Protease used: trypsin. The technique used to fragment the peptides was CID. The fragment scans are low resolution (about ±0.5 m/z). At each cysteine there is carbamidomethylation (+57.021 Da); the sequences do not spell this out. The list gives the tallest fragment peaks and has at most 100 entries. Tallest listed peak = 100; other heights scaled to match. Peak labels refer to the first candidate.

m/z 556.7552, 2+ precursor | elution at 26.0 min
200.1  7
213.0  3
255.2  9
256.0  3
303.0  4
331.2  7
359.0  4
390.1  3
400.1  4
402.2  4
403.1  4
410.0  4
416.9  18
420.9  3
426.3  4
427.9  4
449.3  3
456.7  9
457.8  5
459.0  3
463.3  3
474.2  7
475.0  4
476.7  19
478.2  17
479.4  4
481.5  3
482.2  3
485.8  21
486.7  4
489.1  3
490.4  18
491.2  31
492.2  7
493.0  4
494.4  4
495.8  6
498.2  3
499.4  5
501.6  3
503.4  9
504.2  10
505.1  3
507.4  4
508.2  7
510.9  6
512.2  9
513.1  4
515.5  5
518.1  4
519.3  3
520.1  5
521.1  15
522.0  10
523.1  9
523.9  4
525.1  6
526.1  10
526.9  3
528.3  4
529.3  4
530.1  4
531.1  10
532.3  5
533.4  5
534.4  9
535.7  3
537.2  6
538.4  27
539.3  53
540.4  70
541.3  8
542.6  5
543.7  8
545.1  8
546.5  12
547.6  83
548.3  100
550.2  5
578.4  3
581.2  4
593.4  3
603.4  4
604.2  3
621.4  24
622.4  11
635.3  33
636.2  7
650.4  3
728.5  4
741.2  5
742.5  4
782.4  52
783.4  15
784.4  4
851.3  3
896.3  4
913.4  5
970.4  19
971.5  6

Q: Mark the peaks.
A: 547.6 [precursor-H2O^2], 782.4 [y7], 635.3 [y6], 491.2 [y4], 485.8 [y9^2], 476.7 [y9-H2O^2], 970.4 [y9], 478.2 [b5], 521.1 [y10^2], 783.4 [y7 iso1], 512.2 [y10-H2O^2], 331.2 [b4], 492.2 [y4 iso1], 474.2 [y4-NH3], 636.2 [y6 iso1], 200.1 [b3], 971.5 [y9 iso1], 913.4 [y8], 479.4 [b5 iso1], 390.1 [y3], 851.3 [b9]

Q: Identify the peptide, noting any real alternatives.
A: AAGMFSGTQDK
Estimated confidence: 99%

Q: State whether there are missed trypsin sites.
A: Zero.